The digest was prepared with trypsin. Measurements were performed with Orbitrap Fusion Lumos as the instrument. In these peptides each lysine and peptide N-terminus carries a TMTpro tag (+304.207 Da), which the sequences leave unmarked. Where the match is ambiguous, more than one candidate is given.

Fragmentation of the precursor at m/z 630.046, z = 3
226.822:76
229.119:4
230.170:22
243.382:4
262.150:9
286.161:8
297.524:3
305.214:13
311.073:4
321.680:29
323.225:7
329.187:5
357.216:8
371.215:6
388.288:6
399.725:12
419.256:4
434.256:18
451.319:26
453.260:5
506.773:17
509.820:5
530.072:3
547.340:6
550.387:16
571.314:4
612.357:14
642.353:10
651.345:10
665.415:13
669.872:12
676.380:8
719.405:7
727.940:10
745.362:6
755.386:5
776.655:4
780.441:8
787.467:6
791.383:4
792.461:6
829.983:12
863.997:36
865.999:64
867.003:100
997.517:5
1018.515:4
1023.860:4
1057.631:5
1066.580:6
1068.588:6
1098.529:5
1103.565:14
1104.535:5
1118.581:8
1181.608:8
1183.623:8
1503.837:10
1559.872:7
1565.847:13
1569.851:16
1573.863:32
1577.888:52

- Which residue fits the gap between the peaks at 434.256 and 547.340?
  With a residue mass of 113.084, leucine or isoleucine (L/I) matches the gap of 113.084.

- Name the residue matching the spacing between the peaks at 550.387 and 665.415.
  Observed difference: 115.028. Matching residue: aspartate (D). Residue mass: 115.027.

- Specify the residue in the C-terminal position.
  K, lysine.

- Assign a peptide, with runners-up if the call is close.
  - Q(+0.98)LEKDDVK, probability 99%

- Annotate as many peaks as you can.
  305.214 whole tag | 434.256 b1 | 451.319 y1 | 547.340 b2 | 550.387 y2 | 612.357 b5^2 | 665.415 y3 | 669.872 b6^2 | 676.380 b3 | 719.405 b7^2 | 727.940 y7^2 | 780.441 y4

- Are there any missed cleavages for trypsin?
  n = 1; after K4.

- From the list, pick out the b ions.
  b1, b2, b3, b5, b6 and b7.

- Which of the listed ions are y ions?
  y1, y2, y3, y4 and y7.

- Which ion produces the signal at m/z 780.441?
  Assignment for m/z 780.441: y4, i.e. the last 4 residues (DDVK), charge 1+.